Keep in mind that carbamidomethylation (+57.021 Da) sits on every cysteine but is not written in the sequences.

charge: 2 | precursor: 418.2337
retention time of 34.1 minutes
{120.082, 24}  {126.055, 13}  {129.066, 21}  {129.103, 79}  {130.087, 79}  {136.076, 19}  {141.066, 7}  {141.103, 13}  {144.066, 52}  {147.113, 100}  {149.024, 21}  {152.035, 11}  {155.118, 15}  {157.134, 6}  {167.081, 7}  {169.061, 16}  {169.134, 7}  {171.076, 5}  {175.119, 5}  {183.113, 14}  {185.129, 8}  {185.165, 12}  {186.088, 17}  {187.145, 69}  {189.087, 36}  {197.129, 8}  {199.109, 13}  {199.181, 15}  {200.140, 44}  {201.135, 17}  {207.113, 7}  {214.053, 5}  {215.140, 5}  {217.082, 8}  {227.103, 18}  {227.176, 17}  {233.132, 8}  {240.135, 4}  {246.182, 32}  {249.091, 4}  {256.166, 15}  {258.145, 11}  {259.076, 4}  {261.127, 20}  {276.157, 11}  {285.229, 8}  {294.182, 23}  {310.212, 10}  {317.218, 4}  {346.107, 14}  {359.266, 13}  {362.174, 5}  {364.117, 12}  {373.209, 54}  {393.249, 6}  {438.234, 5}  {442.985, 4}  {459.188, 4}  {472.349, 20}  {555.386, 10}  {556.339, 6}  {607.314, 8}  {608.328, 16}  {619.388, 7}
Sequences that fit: {"DTM[Oxidation]LLVK": "very strong, 99%"}
PTMs: oxidation on M3 | Matched intensity: 36% | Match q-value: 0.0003 | Observed mass: 834.453 Da | Stretches of unproven order: D1-T2
Ion assignments:
129.103: y1-H2O+
130.087: y1-NH3+
147.113: y1+
189.087: a2+
217.082: b2+
246.182: y2+
346.107: b3-H2O+
359.266: y3+
362.174: int. TM[Oxidation]L
364.117: b3+
459.188: b4-H2O+
472.349: y4+
555.386: y5-CH4SO+
619.388: y5+

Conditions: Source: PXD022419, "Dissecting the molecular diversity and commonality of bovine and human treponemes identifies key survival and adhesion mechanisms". Sample conditions: material: cell pellet. Enzymatic digestion was performed using trypsin. MS instrument: Q Exactive.